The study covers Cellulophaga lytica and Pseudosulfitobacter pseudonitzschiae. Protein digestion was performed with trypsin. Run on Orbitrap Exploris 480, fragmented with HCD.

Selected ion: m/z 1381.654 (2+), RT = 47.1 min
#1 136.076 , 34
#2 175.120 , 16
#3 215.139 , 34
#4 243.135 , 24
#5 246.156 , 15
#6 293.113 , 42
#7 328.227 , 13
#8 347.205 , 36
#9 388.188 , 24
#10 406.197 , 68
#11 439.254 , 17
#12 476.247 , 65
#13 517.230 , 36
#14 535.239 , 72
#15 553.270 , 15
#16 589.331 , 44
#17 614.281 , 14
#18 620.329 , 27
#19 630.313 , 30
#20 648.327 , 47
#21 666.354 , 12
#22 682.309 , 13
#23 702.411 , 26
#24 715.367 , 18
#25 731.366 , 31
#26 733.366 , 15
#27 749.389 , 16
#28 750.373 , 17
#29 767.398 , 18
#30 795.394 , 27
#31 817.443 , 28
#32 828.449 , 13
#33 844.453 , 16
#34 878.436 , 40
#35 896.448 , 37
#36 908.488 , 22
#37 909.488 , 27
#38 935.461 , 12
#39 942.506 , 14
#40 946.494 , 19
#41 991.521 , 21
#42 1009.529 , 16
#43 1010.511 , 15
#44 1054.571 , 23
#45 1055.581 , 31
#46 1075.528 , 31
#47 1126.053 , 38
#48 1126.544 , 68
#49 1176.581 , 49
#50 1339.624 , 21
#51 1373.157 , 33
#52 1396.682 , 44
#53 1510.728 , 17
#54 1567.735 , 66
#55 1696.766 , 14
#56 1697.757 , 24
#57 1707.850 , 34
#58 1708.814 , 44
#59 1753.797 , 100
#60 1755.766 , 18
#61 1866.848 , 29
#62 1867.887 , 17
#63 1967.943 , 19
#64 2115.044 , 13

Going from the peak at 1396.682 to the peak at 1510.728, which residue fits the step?
The gap is 114.046, which matches asparagine (N), residue mass 114.043.

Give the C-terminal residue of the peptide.
Arginine, symbol R.

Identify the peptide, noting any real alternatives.
#1 ELYELFTLGEGNGYTEEDIIETAR (confident)

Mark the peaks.
175.120 (y1+), 246.156 (y2+), 347.205 (y3+), 476.247 (y4+), 589.331 (y5+), 702.411 (y6+), 817.443 (y7+), 946.494 (y8+), 1075.528 (y9+), 1176.581 (y10+), 1339.624 (y11+), 1396.682 (y12+), 1510.728 (y13+), 1567.735 (y14+), 1696.766 (y15+), 1753.797 (y16+), 1866.848 (y17+), 1967.943 (y18+), 243.135 (b2+), 406.197 (b3+), 535.239 (b4+), 648.327 (b5+), 795.394 (b6+), 896.448 (b7+), 1009.529 (b8+), 388.188 (b3-H2O+), 517.230 (b4-H2O+), 630.313 (b5-H2O+), 878.436 (b7-H2O+), 991.521 (b8-H2O+), 215.139 (a2+), 620.329 (a5+), 767.398 (a6+), 1373.157 (precursor-NH3++), 293.113 (internal-YE), 553.270 (internal-YELF), 136.076 (Imm-Y), 1697.757 (y15+ isotope)

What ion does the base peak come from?
What appears at m/z 1753.797 is y16+, namely the last 16 residues (GEGNGYTEEDIIETAR), charge 1+.

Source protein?
DUF1800 domain-containing protein (Celly_1735, F0RBD7, Cellulophaga lytica), residues 183 to 206.